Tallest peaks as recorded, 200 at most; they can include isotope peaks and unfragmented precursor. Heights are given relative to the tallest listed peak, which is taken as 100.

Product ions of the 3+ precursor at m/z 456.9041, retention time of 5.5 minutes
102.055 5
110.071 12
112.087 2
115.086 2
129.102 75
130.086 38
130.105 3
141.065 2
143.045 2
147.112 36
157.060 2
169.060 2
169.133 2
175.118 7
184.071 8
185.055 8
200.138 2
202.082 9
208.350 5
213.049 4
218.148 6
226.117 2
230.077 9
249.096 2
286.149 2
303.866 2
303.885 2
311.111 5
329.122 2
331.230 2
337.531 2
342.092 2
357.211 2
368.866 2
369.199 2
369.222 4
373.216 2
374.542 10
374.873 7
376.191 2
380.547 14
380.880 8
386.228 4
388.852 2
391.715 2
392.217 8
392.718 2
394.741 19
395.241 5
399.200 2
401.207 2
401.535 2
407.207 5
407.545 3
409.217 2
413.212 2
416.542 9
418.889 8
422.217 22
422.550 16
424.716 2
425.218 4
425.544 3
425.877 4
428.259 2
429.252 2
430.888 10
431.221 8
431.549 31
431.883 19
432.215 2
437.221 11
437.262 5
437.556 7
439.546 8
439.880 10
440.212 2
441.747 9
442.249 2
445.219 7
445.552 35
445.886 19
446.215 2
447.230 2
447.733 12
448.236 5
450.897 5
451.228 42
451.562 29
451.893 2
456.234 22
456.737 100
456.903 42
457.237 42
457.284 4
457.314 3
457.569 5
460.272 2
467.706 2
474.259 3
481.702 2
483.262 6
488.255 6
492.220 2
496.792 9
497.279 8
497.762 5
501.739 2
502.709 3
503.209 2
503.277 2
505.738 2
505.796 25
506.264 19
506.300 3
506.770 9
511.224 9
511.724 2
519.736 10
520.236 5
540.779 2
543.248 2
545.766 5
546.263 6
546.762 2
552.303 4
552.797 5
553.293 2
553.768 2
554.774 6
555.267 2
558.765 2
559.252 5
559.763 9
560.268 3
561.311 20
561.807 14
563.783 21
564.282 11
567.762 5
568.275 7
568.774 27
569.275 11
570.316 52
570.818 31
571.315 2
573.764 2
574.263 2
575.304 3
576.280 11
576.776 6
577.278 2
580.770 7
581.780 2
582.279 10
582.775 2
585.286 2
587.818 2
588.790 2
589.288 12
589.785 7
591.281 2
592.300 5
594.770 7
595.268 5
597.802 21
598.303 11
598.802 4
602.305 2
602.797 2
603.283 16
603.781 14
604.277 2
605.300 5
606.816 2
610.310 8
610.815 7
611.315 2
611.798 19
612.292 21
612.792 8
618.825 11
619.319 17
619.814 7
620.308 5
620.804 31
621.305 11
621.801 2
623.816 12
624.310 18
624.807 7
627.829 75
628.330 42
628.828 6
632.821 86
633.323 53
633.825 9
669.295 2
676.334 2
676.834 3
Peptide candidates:
  NDEHTRRELAK (secure)
Monoisotopic mass: 1367.6906 Da | Explained intensity: 42% | Bonds covered: 8 of 10 | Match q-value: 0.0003 | Measured neutral mass: 1367.690 Da
Fragment annotation:
102.06 immonium E
110.07 immonium H
112.09 immonium R-NH3
129.10 y1-H2O
130.09 y1-NH3
130.11 y1-H2O 13C
147.11 y1
200.14 y2-H2O
202.08 a2
213.05 b2-NH3
218.15 y2
230.08 b2
331.23 y3
337.53 y8+++
342.09 b3-NH3
380.55 y9+++
380.88 y9+++ 13C
418.89 y10+++
428.26 y7-H2O++
437.26 y7++
442.25 int(RRE)
446.22 b7-H2O++
450.90 prec-H2O+++
451.23 prec-NH3+++
451.56 prec-NH3+++ 13C
451.89 prec-NH3+++ 13C2
456.90 prec+++
457.24 prec+++ 13C
457.57 prec+++ 13C2
460.27 y4
496.79 y8-H2O++
497.28 y8-NH3++
505.80 y8++
506.30 y8++ 13C
511.22 b8-NH3++
511.72 b8-NH3++ 13C
519.74 b8++
520.24 b8++ 13C
561.31 y9-H2O++
561.81 y9-H2O++ 13C
567.76 b9-NH3++
570.32 y9++
570.82 y9++ 13C
571.32 y9++ 13C2
576.28 b9++
602.80 b10-H2O++
603.28 b10-NH3++
603.78 b10-NH3++ 13C
611.80 b10++
618.83 y10-H2O++
619.32 y10-NH3++
627.83 y10++
628.33 y10++ 13C
628.83 y10++ 13C2

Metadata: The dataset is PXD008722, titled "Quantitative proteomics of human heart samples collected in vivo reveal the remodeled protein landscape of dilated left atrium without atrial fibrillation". This one is from Homo sapiens. Sample conditions: material: right atrium biopsy; clinical group: mitral valve regurgitation; fraction: 3. Protein digestion was performed with trypsin. The measurements used Q Exactive as the mass spectrometer and HCD for fragmentation.